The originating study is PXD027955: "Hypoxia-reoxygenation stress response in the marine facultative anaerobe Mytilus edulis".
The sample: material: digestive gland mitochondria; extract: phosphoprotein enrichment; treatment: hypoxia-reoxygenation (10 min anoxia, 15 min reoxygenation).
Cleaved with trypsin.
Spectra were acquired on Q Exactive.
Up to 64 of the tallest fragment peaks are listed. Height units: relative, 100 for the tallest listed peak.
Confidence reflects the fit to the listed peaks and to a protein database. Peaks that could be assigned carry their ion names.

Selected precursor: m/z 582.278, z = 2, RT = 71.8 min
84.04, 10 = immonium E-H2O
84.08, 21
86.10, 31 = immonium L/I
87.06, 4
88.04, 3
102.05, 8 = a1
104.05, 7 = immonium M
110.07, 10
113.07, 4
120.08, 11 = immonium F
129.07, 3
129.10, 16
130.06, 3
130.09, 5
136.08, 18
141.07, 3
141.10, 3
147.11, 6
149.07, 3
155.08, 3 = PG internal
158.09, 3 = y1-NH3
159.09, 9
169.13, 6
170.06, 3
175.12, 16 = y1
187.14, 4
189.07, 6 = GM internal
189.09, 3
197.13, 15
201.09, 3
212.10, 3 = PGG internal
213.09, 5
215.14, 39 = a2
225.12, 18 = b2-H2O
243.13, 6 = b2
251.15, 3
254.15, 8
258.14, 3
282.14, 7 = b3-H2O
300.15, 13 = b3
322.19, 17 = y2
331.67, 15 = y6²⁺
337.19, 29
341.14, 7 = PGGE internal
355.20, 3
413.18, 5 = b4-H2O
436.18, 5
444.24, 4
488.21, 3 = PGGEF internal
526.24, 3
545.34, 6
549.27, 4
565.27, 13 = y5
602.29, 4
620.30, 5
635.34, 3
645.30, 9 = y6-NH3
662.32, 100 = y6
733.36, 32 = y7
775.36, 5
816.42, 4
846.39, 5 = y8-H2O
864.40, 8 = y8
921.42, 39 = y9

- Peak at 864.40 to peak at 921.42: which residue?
  Measured gap 57.02 versus residue mass 57.02: a match to glycine (G).

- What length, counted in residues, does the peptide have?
  Its length is 11 residues.

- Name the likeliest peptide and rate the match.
  ELGMAPGGEFR 99%

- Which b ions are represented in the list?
  b2 and b3.

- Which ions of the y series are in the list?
  y1, y2, y5, y6, y7, y8 and y9.

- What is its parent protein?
  TraB domain-containing protein (MEDL_27325, A0A8S3RWN0), residues 165 to 175.

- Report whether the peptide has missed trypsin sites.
  It has none.